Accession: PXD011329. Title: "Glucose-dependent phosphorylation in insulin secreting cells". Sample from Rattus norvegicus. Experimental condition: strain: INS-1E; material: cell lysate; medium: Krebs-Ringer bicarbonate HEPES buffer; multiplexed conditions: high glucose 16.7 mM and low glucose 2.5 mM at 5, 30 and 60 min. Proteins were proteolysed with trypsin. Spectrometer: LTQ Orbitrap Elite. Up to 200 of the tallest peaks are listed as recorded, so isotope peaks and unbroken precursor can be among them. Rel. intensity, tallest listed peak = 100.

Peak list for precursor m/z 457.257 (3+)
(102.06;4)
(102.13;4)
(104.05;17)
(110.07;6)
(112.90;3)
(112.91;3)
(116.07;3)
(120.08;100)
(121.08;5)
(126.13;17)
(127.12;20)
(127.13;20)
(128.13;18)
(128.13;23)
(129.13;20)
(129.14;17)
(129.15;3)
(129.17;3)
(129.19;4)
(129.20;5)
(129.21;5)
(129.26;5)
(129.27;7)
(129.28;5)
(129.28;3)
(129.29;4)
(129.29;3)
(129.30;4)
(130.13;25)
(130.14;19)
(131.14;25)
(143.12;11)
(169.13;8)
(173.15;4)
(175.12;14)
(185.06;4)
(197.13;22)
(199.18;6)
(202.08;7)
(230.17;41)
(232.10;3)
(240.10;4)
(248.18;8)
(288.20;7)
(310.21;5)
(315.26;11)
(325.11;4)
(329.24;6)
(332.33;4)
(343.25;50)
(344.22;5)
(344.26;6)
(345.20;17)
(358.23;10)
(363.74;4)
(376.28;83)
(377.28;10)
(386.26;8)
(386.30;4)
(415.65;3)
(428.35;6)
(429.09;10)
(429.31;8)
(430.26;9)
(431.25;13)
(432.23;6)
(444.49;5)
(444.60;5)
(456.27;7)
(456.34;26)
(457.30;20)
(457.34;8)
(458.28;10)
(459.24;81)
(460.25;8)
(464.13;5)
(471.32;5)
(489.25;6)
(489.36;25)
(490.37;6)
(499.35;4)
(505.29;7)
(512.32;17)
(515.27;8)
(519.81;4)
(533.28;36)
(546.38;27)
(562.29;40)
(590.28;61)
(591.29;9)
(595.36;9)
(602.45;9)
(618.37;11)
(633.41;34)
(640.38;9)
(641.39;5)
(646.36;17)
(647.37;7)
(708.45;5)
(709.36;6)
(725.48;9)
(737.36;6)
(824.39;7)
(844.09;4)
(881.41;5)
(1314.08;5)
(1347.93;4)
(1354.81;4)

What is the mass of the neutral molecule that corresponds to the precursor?
Subtract 1.00728 from the m/z and multiply the result by 3: 1368.749 Da.

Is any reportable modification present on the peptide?
Yes, report a TMT 6/10/11-plex tag on the N-terminus and a TMT 6/10/11-plex tag on K8.

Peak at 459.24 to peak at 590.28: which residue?
Observed difference: 131.04. Matching residue: methionine (M). Residue mass: 131.04.

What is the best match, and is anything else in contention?
(tmt)-DNMFSGLK(tmt) (99%)

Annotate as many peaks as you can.
imm(M): 104.05
imm(F): 120.08
imm(F) iso1: 121.08
reporter ion: 126.13
reporter ion: 127.12
reporter ion: 127.13
reporter ion: 128.13
reporter ion: 128.13
reporter ion: 129.13
reporter ion: 129.14
reporter ion: 130.13
reporter ion: 130.14
reporter ion: 131.14
tag ion: 230.17
b1: 345.20
y1: 376.28
y1 iso1: 377.28
a2: 431.25
b2: 459.24
b2 iso1: 460.25
y2: 489.36
y2 iso1: 490.37
y3: 546.38
a3: 562.29
b3: 590.28
b3 iso1: 591.29
y4: 633.41

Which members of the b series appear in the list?
b1, b2 and b3.

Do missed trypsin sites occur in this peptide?
No, none.